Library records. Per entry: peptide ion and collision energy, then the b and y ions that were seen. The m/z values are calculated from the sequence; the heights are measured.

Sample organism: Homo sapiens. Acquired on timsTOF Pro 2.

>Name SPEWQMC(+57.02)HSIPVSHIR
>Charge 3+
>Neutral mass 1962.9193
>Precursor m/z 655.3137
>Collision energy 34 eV
mz	I(rel)	annotation
314.135	19	b_3
354.711	30	y_6²⁺
411.253	3	y_7²⁺
425.262	20	y_3
454.769	19	y_8²⁺
500.214	17	b_4
512.294	25	y_4
523.299	17	y_9²⁺
528.705	17	b_8²⁺
572.221	23	b_9²⁺
603.314	12	y_10²⁺
611.362	21	y_5
628.273	5	b_5
628.763	15	b_10²⁺
668.834	7	y_11²⁺
708.415	100	y_6
732.864	26	y_12²⁺
759.313	13	b_6
821.499	1	y_7
825.903	27	y_13²⁺
890.424	13	y_14²⁺
908.531	8	y_8
919.344	10	b_7
938.951	12	y_15²⁺
1045.590	7	y_9
1056.403	7	b_8
1143.435	20	b_9
1205.621	9	y_10
1256.519	1	b_10

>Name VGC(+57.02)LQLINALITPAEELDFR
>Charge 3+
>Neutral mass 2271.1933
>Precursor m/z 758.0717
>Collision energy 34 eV
mz	I(rel)	annotation
322.187	48	y_2
539.264	87	y_9²⁺
808.384	52	y_6
898.482	17	b_8
969.519	100	b_9
976.473	54	y_8
1077.521	42	y_9
1082.603	28	b_10
1195.687	38	b_11

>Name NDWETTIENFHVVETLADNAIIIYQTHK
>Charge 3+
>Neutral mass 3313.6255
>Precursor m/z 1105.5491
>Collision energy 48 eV
mz	I(rel)	annotation
385.219	41	y_3
416.156	100	b_3
508.300	57	y_8²⁺
513.278	26	y_4
543.819	22	y_9²⁺
545.199	38	b_4
646.247	49	b_5
676.341	37	y_5
693.872	59	y_12²⁺
789.425	30	y_6
857.889	4	b_14²⁺
860.378	21	b_7
902.509	74	y_7
908.413	28	b_15²⁺
964.528	50	y_17²⁺
989.421	20	b_8
1015.594	20	y_8
1057.987	65	b_18²⁺
1086.631	21	y_9
1106.592	28	y_19²⁺
1115.008	41	b_19²⁺
1150.527	42	b_20²⁺
1200.674	25	y_10
1207.069	49	b_21²⁺
1228.134	50	y_21²⁺
1250.532	27	b_10
1263.611	16	b_22²⁺
1284.677	30	y_22²⁺
1315.700	8	y_11
1335.200	21	y_23²⁺
1385.724	26	y_24²⁺
1386.738	33	y_12
1401.685	34	b_24²⁺
1499.822	21	y_13

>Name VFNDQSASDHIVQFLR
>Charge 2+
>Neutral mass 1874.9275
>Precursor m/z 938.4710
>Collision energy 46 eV
mz	I(rel)	annotation
435.271	86	y_3
476.214	29	b_4
563.330	22	y_4
604.273	94	b_5
662.398	100	y_5
691.305	50	b_6
762.342	56	b_7
775.482	100	y_6
849.374	8	b_8
912.541	78	y_7
1027.568	65	y_8
1101.460	40	b_10
1114.600	45	y_9
1272.670	70	y_11
1400.728	76	y_12

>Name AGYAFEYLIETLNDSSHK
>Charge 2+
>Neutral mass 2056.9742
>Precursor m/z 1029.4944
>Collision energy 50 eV
mz	I(rel)	annotation
292.129	54	b_3
363.166	100	b_4
371.204	36	y_3
458.236	41	y_4
510.235	39	b_5
573.263	45	y_5
639.277	37	b_6
687.306	55	y_6
800.390	57	y_7
802.341	35	b_7
901.437	66	y_8
915.425	67	b_8
1028.509	34	b_9
1030.480	57	y_9
1143.564	75	y_10
1157.551	30	b_10
1256.648	25	y_11
1258.599	17	b_11
1419.711	58	y_12
1548.754	17	y_13
1695.822	11	y_14

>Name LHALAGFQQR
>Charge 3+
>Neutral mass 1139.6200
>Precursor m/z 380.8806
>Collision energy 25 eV
mz	I(rel)	annotation
251.150	64	b_2
303.178	55	y_2
322.187	76	b_3
431.236	100	y_3
563.330	37	b_6
578.305	68	y_4
635.326	34	y_5
710.398	53	b_7

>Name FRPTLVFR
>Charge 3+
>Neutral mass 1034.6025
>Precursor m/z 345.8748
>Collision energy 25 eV
mz	I(rel)	annotation
304.177	76	b_2
322.187	66	y_2
421.256	63	y_3
502.277	61	b_4
534.340	100	y_4
615.361	60	b_5
635.388	47	y_5

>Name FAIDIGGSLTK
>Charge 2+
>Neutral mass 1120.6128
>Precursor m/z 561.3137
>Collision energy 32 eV
mz	I(rel)	annotation
332.197	52	b_3
361.245	100	y_3
447.224	91	b_4
448.277	10	y_4
505.298	69	y_5
562.320	70	y_6
675.404	70	y_7
761.383	10	b_8
790.430	69	y_8
903.515	62	y_9
974.552	56	y_10

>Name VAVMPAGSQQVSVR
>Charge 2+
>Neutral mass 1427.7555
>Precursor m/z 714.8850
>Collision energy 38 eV
mz	I(rel)	annotation
270.181	65	b_3
401.222	37	b_4
460.288	49	y_4
498.274	25	b_5
716.405	14	y_6
860.458	47	y_8
931.496	51	y_9
1028.548	100	y_10
1068.551	5	b_11
1159.589	38	y_11

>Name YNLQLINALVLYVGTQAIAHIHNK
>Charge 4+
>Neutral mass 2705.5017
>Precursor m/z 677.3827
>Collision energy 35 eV
mz	I(rel)	annotation
256.153	5	y_4²⁺
278.114	68	b_2
391.198	39	b_3
398.215	58	y_3
511.299	60	y_4
519.256	48	b_4
595.325	47	y_11²⁺
632.340	27	b_5
644.860	51	y_12²⁺
648.358	49	y_5
719.395	49	y_6
726.391	100	y_13²⁺
745.424	31	b_6
782.933	61	y_14²⁺
832.468	40	y_15²⁺
832.479	28	y_7
859.467	23	b_7
903.516	41	y_8
930.504	28	b_8
981.550	50	y_18²⁺
1038.092	5	y_19²⁺
1043.588	45	b_9
1132.622	25	y_10
1142.657	27	b_10
1189.644	26	y_11
1255.741	14	b_11